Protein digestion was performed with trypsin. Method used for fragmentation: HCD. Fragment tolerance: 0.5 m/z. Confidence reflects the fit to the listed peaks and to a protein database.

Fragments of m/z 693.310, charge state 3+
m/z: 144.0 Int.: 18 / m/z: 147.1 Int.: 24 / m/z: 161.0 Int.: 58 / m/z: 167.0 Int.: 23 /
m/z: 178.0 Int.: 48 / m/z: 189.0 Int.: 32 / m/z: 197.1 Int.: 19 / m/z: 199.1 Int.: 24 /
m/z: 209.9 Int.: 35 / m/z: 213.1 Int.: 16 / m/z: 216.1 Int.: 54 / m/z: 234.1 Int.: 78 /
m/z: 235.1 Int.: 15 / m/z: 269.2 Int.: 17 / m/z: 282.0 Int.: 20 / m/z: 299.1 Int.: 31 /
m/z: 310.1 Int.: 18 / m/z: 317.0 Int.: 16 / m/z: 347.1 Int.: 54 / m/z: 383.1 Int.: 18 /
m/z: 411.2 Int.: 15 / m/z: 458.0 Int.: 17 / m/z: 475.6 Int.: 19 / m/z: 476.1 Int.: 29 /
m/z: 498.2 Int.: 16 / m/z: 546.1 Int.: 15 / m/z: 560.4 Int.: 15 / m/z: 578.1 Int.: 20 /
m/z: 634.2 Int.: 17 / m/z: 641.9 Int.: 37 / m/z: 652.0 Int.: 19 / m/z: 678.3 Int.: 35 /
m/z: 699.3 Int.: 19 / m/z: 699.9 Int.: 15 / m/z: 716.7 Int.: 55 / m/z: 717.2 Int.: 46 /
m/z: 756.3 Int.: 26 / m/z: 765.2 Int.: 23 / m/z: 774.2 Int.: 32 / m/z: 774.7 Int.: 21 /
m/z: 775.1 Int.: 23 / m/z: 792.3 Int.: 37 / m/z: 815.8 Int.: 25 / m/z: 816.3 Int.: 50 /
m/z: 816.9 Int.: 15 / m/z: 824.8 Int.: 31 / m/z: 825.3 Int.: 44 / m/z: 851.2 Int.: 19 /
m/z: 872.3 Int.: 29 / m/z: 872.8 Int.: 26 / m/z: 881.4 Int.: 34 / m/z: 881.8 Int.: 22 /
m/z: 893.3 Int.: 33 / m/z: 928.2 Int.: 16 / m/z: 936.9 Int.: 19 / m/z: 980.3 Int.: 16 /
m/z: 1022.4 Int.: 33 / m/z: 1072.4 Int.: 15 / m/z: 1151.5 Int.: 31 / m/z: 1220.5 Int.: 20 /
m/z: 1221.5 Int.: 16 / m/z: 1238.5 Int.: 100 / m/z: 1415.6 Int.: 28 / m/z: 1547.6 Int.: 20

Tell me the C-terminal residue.
It is lysine (K).

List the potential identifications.
TSQLTDH(+57.02)SEETNSDELSK
Assignment confidence: fairly confident, 85%
Alternative assignments: n/a

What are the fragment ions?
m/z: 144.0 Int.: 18 unassigned / m/z: 147.1 Int.: 24 y1 / m/z: 161.0 Int.: 58 a2 / m/z: 167.0 Int.: 23 unassigned /
m/z: 178.0 Int.: 48 unassigned / m/z: 189.0 Int.: 32 b2 / m/z: 197.1 Int.: 19 unassigned / m/z: 199.1 Int.: 24 unassigned /
m/z: 209.9 Int.: 35 unassigned / m/z: 213.1 Int.: 16 unassigned / m/z: 216.1 Int.: 54 y2-18 or b4^2+ / m/z: 234.1 Int.: 78 y2 /
m/z: 235.1 Int.: 15 unassigned / m/z: 269.2 Int.: 17 unassigned / m/z: 282.0 Int.: 20 unassigned / m/z: 299.1 Int.: 31 b3-18 /
m/z: 310.1 Int.: 18 unassigned / m/z: 317.0 Int.: 16 b3 / m/z: 347.1 Int.: 54 y3 / m/z: 383.1 Int.: 18 unassigned /
m/z: 411.2 Int.: 15 unassigned / m/z: 458.0 Int.: 17 unassigned / m/z: 475.6 Int.: 19 unassigned / m/z: 476.1 Int.: 29 y4 /
m/z: 498.2 Int.: 16 unassigned / m/z: 546.1 Int.: 15 unassigned / m/z: 560.4 Int.: 15 unassigned / m/z: 578.1 Int.: 20 unassigned /
m/z: 634.2 Int.: 17 unassigned / m/z: 641.9 Int.: 37 unassigned / m/z: 652.0 Int.: 19 unassigned / m/z: 678.3 Int.: 35 y6 /
m/z: 699.3 Int.: 19 unassigned / m/z: 699.9 Int.: 15 unassigned / m/z: 716.7 Int.: 55 y12^2+ / m/z: 717.2 Int.: 46 unassigned /
m/z: 756.3 Int.: 26 unassigned / m/z: 765.2 Int.: 23 unassigned / m/z: 774.2 Int.: 32 y13^2+ / m/z: 774.7 Int.: 21 unassigned /
m/z: 775.1 Int.: 23 unassigned / m/z: 792.3 Int.: 37 y7 / m/z: 815.8 Int.: 25 y14-18^2+ / m/z: 816.3 Int.: 50 unassigned /
m/z: 816.9 Int.: 15 unassigned / m/z: 824.8 Int.: 31 unassigned / m/z: 825.3 Int.: 44 y14^2+ / m/z: 851.2 Int.: 19 unassigned /
m/z: 872.3 Int.: 29 y15-18^2+ / m/z: 872.8 Int.: 26 unassigned / m/z: 881.4 Int.: 34 y15^2+ / m/z: 881.8 Int.: 22 unassigned /
m/z: 893.3 Int.: 33 y8 / m/z: 928.2 Int.: 16 unassigned / m/z: 936.9 Int.: 19 y16-17^2+ or y16-18^2+ / m/z: 980.3 Int.: 16 unassigned /
m/z: 1022.4 Int.: 33 y9 / m/z: 1072.4 Int.: 15 unassigned / m/z: 1151.5 Int.: 31 y10 / m/z: 1220.5 Int.: 20 y11-18 /
m/z: 1221.5 Int.: 16 y11-18 13C / m/z: 1238.5 Int.: 100 y11 / m/z: 1415.6 Int.: 28 unassigned / m/z: 1547.6 Int.: 20 y13

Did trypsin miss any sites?
Missed sites: 0.

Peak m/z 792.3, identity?
Ion y7 is the peak at m/z 792.3: the last 7 residues (NSDELSK), charge 1+.

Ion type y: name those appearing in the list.
y1, y2, y3, y4, y6, y7, y8, y9, y10, y11, y12, y13, y14 and y15.